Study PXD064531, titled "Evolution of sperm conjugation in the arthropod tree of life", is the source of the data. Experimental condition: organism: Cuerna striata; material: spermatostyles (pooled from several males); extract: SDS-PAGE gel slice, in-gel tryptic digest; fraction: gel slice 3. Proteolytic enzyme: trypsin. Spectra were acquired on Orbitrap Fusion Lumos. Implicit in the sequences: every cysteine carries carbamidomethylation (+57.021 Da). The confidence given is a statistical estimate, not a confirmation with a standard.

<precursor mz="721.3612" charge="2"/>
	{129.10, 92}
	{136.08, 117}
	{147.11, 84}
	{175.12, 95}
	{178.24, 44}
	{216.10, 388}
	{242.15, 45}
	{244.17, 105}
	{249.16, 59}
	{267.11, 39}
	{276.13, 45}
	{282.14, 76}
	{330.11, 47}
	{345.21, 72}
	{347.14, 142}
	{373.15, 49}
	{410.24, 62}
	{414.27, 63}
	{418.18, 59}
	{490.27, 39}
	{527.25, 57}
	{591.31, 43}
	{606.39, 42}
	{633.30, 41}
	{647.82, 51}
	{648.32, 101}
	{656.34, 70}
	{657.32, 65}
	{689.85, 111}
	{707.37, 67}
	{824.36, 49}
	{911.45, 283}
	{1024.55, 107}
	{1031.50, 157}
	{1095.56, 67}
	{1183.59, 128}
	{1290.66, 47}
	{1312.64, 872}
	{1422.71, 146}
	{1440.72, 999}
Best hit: TNMALGFAQYTPK [confident]
Modified residues: none; Elemental formula: C65H100N16O19S; Monoisotopic mass: 1440.7071 Da; Precursor error: +0.5 ppm; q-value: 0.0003; Protein: AAA+ ATPase domain-containing protein (g.17289, A0A1B6F8D8)
Fragment ions: 129.10: y1-H2O | 136.08: imm. Y | 147.11: y1 | 216.10: b2 | 242.15: internal-ALG | 244.17: y2 | 276.13: internal-GFA | 330.11: b3-NH3 | 345.21: y3 | 347.14: b3 | 418.18: b4 | 490.27: y4-H2O | 707.37: y6 | 911.45: y8 | 1024.55: y9